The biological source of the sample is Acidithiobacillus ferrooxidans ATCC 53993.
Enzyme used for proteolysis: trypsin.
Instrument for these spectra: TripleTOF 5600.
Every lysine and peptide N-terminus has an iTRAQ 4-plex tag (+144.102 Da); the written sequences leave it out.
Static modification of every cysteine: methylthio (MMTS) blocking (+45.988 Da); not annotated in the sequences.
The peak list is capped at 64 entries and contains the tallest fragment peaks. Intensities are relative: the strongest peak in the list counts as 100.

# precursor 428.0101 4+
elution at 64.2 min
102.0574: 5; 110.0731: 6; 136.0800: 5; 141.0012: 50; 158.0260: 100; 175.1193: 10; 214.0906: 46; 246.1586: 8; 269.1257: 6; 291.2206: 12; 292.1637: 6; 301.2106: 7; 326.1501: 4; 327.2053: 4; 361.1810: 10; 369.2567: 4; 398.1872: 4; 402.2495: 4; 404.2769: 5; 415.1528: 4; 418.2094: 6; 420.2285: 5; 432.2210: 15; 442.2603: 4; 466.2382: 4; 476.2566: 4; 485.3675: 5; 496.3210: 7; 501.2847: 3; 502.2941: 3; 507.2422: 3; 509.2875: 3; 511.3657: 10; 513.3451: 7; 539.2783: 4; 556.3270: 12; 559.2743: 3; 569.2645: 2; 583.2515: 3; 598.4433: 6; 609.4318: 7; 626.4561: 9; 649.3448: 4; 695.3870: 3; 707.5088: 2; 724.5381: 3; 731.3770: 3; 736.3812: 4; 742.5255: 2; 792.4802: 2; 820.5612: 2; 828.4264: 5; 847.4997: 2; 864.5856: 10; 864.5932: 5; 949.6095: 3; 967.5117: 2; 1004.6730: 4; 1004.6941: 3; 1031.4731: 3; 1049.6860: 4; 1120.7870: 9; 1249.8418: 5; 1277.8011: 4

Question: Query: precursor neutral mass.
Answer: From (m/z − 1.00728) × 4 we get 1708.011 Da.

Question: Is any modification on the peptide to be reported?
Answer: Modifications to report: none.

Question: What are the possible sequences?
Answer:
* RLVLVRPAVEAGER (0.99)

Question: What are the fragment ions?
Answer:
y1: 175.12
b1: 301.21
y3: 361.18
y4: 432.22
a3: 485.37
b4-17: 609.43
b4: 626.46
b5-18: 707.51
y7: 731.38
y8: 828.43
b6-17: 864.59
y9-17: 967.51
b8: 1049.69
b10: 1277.80